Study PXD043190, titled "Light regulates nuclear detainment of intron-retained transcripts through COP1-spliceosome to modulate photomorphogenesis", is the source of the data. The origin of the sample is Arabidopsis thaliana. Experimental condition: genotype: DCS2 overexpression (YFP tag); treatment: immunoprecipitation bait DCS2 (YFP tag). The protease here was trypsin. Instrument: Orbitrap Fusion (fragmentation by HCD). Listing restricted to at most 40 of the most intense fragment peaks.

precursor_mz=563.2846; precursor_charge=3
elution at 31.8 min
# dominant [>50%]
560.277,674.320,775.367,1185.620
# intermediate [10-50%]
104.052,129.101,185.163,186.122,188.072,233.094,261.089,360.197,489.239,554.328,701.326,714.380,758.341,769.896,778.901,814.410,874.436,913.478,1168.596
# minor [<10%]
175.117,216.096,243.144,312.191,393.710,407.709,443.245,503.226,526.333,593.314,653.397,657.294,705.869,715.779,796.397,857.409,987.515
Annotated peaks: 175.117 -> y1 +R; 360.197 -> y3 +GQ; 489.239 -> y4 +E; 560.277 -> y5 +A; 674.320 -> y6 +N; 775.367 -> y7 +T; 874.436 -> y8 +V; 987.515 -> y9 +I; 1185.620 -> y11 +PT; 593.314 -> y11^2; 714.380 -> y14^2 +GGK; 778.901 -> y15^2 +E; 261.089 -> b2 +ME; 503.226 -> b5 +GGK; 701.326 -> b7 +PT; 814.410 -> b8 +I; 407.709 -> b8^2; 913.478 -> b9 +V; 657.294 -> y6-NH3; 758.341 -> y7-NH3; 857.409 -> y8-NH3; 1168.596 -> y11-NH3; 705.869 -> y14-NH3^2; 769.896 -> y15-H2O^2; 796.397 -> b8-H2O; 233.094 -> a2; 186.122 -> GK internal; 216.096 -> TN internal; 243.144 -> GGK internal; 312.191 -> PTI internal; 104.052 -> immonium M
First choice: MEGGKPTIVTNAEGQR
Conf.: very strong
Monoisotopic mass: 1686.8359 Da | Error: -2.3 ppm | Matched intensity: 86% | Cleavages seen: 11 of 15 | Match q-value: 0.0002 | Observed mass: 1686.832 Da